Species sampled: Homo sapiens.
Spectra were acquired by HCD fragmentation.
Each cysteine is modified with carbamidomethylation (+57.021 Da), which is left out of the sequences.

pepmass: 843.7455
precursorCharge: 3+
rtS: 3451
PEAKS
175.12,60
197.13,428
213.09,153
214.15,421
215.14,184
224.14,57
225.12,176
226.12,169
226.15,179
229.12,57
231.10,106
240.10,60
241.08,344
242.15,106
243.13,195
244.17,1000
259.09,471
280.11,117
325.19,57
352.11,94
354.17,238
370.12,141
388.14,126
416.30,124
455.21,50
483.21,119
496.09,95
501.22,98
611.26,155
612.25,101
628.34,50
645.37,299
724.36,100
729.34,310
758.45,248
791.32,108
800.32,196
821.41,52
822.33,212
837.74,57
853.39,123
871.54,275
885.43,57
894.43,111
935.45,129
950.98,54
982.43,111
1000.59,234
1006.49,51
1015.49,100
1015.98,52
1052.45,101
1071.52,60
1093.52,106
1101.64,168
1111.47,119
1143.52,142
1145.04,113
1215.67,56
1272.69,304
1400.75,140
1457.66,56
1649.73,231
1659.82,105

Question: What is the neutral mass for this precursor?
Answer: 2528.215 Da. Working: subtract the proton mass 1.00728 from the m/z, then multiply by 3.

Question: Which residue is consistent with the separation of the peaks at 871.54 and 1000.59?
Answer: Spacing 129.05 -> glutamate (E), residue mass 129.04.

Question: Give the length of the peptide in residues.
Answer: Residue count: 21.

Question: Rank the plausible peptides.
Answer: QLEEELEEEQGNTELINDRLK
Estimated probability: 99%
Also possible: none close

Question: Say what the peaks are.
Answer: int. TE-H2O 213.09, a2+ 214.15, int. LE-CO 215.14, b2-H2O+ 224.14, b2-NH3+ 225.12, int. TE 231.10, int. EE-H2O 241.08, b2+ 242.15, int. LE 243.13, int. EE 259.09, b3-NH3+ 354.17, int. EEE-H2O 370.12, int. EEE 388.14, y3+ 416.30, b4-NH3+ 483.21, int. LEEE 501.22, b5-H2O+ 611.26, b5-NH3+ 612.25, y5-NH3+ 628.34, y5+ 645.37, b6-H2O+ 724.36, y6+ 758.45, y14-NH3++ 821.41, parent-H2O+++ 837.74, b7-H2O+ 853.39, y7+ 871.54, y15-H2O++ 885.43, y15++ 894.43, y16++ 950.98, b8-H2O+ 982.43, y8+ 1000.59, y17-H2O++ 1006.49, y17++ 1015.49, y18-NH3++ 1071.52, y9+ 1101.64, b9-H2O+ 1111.47, y10+ 1215.67, y11+ 1272.69, y12+ 1400.75

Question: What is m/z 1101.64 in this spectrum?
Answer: What appears at m/z 1101.64 is y9+, namely the last 9 residues (TELINDRLK), charge 1+.

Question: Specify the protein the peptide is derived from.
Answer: Myosin-9 (MYH9, P35579), residues 1733 to 1753.

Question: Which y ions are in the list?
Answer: y3, y5, y6, y7, y8, y9, y10, y11, y12, y15, y16 and y17.